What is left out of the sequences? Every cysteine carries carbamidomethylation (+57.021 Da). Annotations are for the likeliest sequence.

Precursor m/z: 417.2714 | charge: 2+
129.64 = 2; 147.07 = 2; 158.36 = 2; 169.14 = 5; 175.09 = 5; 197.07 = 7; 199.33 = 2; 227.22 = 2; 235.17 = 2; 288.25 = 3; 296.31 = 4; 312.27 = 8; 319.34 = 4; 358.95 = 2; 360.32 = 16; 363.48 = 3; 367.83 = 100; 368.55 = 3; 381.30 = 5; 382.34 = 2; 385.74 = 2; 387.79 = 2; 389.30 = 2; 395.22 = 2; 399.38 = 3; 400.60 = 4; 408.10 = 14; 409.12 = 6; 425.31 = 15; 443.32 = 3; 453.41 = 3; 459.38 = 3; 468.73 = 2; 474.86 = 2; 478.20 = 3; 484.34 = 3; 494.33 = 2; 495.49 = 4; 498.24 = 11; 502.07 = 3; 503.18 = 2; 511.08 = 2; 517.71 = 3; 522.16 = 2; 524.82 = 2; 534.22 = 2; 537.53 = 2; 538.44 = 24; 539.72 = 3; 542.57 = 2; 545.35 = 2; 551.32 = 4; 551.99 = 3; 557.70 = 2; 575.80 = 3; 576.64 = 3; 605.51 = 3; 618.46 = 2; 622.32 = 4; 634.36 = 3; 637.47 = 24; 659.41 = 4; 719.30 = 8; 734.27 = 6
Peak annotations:
ion	m/z
a2	169.14
y1	175.09
b2	197.07
b3	296.31
y2	312.27
y6 2+	367.83
y3	425.31
y4	538.44
y5	637.47
b6	659.41
Match: VPVLLHR
Confidence: 0.75
Other possibilities: VPVLIHR (confidence 0.25)

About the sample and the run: The sample analysed here came from Oryza sativa. Experimental condition: material: undifferentiated cultured cells; extract: tryptic digest. Protein cleavage by trypsin. The peptides were measured on LTQ Orbitrap. Fragment tolerance: 0.5 m/z.